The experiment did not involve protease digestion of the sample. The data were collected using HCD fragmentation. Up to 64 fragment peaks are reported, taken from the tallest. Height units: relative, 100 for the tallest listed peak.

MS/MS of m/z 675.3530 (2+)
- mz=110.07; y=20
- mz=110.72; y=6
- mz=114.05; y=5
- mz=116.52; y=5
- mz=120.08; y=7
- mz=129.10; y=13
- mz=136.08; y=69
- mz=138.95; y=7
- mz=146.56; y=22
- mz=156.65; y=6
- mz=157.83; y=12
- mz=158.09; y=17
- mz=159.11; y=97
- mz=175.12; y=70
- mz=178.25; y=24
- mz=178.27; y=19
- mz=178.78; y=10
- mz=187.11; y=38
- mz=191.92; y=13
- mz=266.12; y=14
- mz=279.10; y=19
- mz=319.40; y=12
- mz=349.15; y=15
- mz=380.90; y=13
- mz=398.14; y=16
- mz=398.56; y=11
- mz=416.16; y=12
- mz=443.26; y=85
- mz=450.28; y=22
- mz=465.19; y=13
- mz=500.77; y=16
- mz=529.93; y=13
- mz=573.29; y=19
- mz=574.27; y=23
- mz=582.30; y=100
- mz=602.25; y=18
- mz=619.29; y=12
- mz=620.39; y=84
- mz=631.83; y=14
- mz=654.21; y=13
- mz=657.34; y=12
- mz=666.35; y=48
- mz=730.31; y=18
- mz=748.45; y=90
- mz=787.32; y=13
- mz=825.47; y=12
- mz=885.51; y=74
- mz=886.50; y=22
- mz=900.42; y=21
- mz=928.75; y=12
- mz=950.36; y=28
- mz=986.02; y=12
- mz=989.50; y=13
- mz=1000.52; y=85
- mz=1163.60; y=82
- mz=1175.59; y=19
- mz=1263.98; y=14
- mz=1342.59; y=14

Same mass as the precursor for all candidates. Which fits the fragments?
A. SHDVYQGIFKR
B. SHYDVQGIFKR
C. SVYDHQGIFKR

Option C.

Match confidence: 99%
Fragment assignments:
110.07  immonium H
120.08  immonium F
136.08  immonium Y
158.09  y1-17
159.11  a2
175.12  y1
187.11  b2
266.12  internal HQ
279.10  internal YD
416.16  internal YDH
443.26  y7^2
450.28  y3
465.19  b4
500.77  y8^2
573.29  y9-18^2
582.30  y9^2
602.25  b5
620.39  y5
631.83  y10^2
666.35  precursor-18^2
730.31  b6
748.45  y6
787.32  b7
885.51  y7
900.42  b8
1000.52  y8
1163.60  y9
1175.59  b10